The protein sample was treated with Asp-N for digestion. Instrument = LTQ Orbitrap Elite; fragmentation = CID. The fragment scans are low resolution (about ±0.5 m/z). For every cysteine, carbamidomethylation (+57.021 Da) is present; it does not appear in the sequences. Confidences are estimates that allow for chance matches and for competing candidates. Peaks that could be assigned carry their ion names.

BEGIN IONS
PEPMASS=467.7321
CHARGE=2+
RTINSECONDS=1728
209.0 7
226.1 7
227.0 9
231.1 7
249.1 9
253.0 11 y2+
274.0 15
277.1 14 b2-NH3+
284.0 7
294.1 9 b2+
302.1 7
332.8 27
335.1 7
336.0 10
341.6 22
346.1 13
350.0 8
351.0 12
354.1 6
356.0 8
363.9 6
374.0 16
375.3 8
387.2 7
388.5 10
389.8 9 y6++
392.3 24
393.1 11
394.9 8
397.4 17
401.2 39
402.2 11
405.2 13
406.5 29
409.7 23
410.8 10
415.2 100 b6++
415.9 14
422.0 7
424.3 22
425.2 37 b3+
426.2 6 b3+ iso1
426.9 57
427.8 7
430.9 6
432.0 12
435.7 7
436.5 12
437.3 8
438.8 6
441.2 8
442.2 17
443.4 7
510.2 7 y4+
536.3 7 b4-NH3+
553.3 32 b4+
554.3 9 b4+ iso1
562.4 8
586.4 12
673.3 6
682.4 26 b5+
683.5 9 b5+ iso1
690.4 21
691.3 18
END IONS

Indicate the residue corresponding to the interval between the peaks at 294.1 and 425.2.
Gap 131.1: methionine (M), residue mass 131.0.

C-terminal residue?
S = serine.

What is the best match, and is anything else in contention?
RHMKEFS [confident, 99%]